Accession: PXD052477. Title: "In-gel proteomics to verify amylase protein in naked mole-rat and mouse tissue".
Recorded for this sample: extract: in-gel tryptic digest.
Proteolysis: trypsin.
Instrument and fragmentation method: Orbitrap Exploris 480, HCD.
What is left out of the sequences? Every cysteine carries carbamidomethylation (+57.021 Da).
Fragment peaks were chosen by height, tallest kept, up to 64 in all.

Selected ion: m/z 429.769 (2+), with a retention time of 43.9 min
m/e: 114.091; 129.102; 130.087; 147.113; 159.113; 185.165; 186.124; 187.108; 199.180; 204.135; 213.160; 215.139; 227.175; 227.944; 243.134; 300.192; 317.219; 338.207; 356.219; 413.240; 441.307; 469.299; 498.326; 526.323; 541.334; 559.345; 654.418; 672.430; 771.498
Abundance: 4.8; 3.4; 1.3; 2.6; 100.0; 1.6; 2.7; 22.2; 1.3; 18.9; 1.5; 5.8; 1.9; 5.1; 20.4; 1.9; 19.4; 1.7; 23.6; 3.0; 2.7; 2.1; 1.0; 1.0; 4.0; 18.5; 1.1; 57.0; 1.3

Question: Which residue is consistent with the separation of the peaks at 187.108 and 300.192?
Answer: It works out to 113.084, which fits leucine or isoleucine (L/I) (residue mass 113.084).

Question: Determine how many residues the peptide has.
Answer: 8 residues in total.

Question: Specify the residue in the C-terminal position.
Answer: Lysine, K.

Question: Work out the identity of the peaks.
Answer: 147.113 -> y1 +K, 204.135 -> y2 +G, 317.219 -> y3 +L, 559.345 -> y5 +EL, 672.430 -> y6 +L, 771.498 -> y7 +V, 187.108 -> b2 +SV, 300.192 -> b3 +L, 129.102 -> y1-H2O, 130.087 -> y1-NH3, 186.124 -> y2-H2O, 541.334 -> y5-H2O, 654.418 -> y6-H2O, 159.113 -> a2, 185.165 -> int(VL-CO), 199.180 -> int(LL-CO), 213.160 -> int(VL), 215.139 -> int(LE-CO), 227.175 -> int(LL), 243.134 -> int(LE), 338.207 -> int(LEL-H2O), 356.219 -> int(LEL), 413.240 -> int(ELLG), 469.299 -> int(LELL)

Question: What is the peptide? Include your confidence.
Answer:
1. SVLELLGK (99%)

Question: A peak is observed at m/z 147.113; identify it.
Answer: The peak at m/z 147.113 is assigned to y1, which represents the last residue (K), charge 1+.

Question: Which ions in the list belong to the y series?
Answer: y1, y2, y3, y5, y6 and y7.